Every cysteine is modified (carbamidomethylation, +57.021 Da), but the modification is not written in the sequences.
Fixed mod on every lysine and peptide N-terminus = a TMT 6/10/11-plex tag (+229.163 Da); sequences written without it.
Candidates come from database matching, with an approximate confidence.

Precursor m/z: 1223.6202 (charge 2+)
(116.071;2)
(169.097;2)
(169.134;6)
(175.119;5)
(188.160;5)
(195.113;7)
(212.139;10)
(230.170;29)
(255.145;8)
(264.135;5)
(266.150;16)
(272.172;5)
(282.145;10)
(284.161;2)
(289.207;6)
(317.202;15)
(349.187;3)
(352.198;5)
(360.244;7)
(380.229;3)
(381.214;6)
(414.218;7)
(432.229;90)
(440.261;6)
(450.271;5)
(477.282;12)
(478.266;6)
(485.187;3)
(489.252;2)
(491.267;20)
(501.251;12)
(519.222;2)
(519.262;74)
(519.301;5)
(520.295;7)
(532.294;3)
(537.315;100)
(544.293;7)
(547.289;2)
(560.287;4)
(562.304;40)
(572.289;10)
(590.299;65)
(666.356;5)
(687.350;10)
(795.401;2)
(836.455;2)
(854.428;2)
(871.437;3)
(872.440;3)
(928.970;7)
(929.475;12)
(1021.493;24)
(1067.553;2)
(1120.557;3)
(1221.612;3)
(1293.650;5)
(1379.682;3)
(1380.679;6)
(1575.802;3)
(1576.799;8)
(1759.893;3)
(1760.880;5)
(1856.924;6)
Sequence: SDSAPPSPVSATVPEEEPPAPR - very high, 99%
PTMs: only the fixed ones
Formula: C103[13C]4H169N26[15N]O38
Calculated monoisotopic mass: 2445.2226 Da
Error: +1.3 ppm
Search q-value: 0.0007
From protein: Junctophilin-2 (Jph2, Q9ET78)
Position in protein: 591-612
Organism: Mus musculus
Stretches of unproven order: P6-S7, P8-V9, S10-A11, P14-E15, P19-A20
Annotated peaks:
175.119,y1+
272.172,y2+
440.261,y4+
537.315,y5+
666.356,y6+
795.401,y7+
1021.493,y9+
1120.557,y10+
1221.612,y11+
1379.682,y13+
1575.802,y15+
1759.893,y17+
1856.924,y18+
928.970,y18++
317.202,b1+
432.229,b2+
519.262,b3+
590.299,b4+
687.350,b5+
871.437,b7+
1067.553,b9+
255.145,y2-NH3+
414.218,b2-H2O+
501.251,b3-H2O+
572.289,b4-H2O+
289.207,a1+
491.267,a3+
562.304,a4+
169.097,internal AP
195.113,internal PP
264.135,internal PPS-H2O
266.150,internal APP
282.145,internal PPS
284.161,internal SPV
381.214,internal PSPV
478.266,internal PPSPV
485.187,internal PEEE
230.170,cleaved tag
872.440,b7+ isotope
929.475,y18++ isotope

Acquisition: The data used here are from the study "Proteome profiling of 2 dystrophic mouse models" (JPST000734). Sample source (organism): Mus musculus. The enzyme used for digestion was trypsin. The instrument was Q Exactive, and the fragmentation method was HCD.